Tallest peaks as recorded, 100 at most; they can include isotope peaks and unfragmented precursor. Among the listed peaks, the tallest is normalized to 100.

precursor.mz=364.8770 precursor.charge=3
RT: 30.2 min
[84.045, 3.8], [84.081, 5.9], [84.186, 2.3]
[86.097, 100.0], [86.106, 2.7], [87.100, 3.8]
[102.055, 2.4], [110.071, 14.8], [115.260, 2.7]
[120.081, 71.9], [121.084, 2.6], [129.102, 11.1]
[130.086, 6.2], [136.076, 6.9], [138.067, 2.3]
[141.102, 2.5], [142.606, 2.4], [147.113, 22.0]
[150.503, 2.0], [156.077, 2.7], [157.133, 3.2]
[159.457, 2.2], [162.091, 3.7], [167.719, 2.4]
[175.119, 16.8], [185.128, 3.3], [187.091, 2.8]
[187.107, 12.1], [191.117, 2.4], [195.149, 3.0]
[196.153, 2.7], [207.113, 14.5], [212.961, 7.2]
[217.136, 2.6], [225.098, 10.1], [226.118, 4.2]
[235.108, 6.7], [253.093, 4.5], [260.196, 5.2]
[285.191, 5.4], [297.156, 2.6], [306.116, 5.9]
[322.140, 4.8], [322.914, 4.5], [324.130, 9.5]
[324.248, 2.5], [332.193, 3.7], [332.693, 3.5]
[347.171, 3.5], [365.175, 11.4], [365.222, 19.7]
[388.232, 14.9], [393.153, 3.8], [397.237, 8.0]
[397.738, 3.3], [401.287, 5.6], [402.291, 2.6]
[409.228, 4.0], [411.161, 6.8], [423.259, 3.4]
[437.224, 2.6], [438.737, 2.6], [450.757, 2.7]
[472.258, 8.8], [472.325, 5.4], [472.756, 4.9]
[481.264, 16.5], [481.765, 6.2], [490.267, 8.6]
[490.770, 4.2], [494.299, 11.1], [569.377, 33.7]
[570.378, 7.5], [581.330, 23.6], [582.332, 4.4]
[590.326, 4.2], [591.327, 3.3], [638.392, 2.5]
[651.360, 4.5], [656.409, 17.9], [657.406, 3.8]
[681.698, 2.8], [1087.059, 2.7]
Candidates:
* IADHSPALLR (confidence 0.99)
Modifications: none | Formula: C48H81N15O14 | Monoisotopic mass: 1091.6087 Da | Precursor neutral mass: 1091.609 Da
Ion assignments: 86.10: imm(L/I), 87.10: imm(L/I) M+1, 110.07: imm(H), 157.13: a2, 175.12: y1, 185.13: b2, 225.10: int HS, 253.09: int DH, 285.19: y5++, 324.13: int ADH, 388.23: y7-H2O++, 397.24: y7++, 397.74: y7++ M+1, 401.29: y3, 402.29: y3 M+1, 411.16: int ADHS, 472.33: y4, 481.26: y9-H2O++, 481.77: y9-H2O++ M+1, 490.27: y9++, 490.77: y9++ M+1, 569.38: y5, 570.38: y5 M+1, 638.39: y6-H2O, 656.41: y6, 657.41: y6 M+1

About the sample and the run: Derived from Bos taurus. The protein sample was treated with trypsin for digestion. What were the spectra measured on? Q Exactive HF.